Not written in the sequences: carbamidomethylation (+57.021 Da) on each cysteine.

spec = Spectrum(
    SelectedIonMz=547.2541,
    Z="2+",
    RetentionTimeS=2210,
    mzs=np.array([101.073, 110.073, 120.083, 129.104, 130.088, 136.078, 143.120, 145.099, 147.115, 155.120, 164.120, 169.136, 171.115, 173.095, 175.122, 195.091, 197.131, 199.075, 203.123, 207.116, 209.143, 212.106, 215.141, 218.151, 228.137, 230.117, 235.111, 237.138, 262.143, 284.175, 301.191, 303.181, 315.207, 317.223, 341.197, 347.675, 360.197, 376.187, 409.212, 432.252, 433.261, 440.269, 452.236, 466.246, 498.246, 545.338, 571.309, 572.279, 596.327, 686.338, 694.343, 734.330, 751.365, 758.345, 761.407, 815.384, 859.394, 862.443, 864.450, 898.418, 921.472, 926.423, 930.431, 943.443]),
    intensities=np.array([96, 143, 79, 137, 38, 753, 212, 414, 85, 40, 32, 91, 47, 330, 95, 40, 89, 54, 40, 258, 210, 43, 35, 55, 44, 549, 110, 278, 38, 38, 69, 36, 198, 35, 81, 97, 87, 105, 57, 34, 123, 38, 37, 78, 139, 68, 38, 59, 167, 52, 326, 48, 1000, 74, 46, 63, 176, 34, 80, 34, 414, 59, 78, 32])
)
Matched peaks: imm(F) at 120.08, y1-H2O at 129.10, y1-NH3 at 130.09, imm(Y) at 136.08, y1 at 147.12, a2 at 207.12, internal-ATG-H2O at 212.11, internal-ATG at 230.12, b2 at 235.11, y2 at 262.14, y3 at 409.21, y4 at 572.28, y6 at 758.35, y7 at 859.39, y8 at 930.43
Shortlist:
#1 YATGEYFDK - 99%
Calculated monoisotopic mass: 1092.4764 Da; Error: +15.8 ppm; Share of listed intensity explained: 30%; Bonds covered: 7 of 8; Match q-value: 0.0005; Protein match: Ribonucleoside-diphosphate reductase (nrdE, A0AAW9JVT6); Residues: 526-534; Order taken from the database: G4-E5
Apparently also in the isolation window: HVPVYVQEDMVGHK [z=3] - b2 at 237.14, y2 at 284.18, y3 at 341.20, b4 at 433.26, y4 at 440.27, y5 at 571.31, b5 at 596.33, y6 at 686.34, y7 at 815.38, y8 at 943.44

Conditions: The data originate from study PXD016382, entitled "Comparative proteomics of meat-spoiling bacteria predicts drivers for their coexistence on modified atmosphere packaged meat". The sample: material: bacterial cells; medium: meat simulation medium; time: exponential growth phase. Peptides were produced with trypsin as the protease. Data were collected with HCD fragmentation on Q Exactive HF-X.